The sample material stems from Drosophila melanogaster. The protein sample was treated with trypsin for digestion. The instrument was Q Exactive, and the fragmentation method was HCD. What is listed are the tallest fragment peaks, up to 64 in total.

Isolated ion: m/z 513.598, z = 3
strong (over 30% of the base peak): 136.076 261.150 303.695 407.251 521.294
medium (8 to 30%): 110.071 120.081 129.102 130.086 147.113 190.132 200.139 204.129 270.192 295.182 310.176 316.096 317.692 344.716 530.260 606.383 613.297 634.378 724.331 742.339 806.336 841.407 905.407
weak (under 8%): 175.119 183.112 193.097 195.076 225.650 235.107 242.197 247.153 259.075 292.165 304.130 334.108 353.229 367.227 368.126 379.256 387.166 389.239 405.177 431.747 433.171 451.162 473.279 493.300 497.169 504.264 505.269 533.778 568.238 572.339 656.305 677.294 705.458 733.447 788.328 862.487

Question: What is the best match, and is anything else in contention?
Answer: RIHNIVEM[Oxidation]GYYK - high

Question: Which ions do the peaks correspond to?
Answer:
261.150	b4++
521.294	b4
407.251	b3
136.076	Imm-Y
317.692	b5++
742.339	y6-CH4SO
841.407	y7-CH4SO
310.176	y2
204.129	b3++
634.378	b5
806.336	y6
905.407	y7
613.297	y5-CH4SO
606.383	a5
530.260	y4
147.113	y1
129.102	y1-H2O
110.071	Imm-H
130.086	y1-NH3
270.192	b2
316.096	int EM[Oxidation]G-H2O
677.294	y5
493.300	a4
733.447	b6
379.256	a3
242.197	a2
505.269	b8++
504.264	b4-NH3
431.747	b7++
862.487	b7
367.227	b6++
368.126	int M[Oxidation]GY
389.239	b3-H2O
788.328	y6-H2O
292.165	y2-H2O
497.169	int EM[Oxidation]GY
533.778	b9++
334.108	int EM[Oxidation]G

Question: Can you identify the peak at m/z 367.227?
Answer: The annotation at m/z 367.227 is b6++, which stands for the first 6 residues (RIHNIV), charge 2+.

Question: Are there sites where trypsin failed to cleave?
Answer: missed=1; after R1.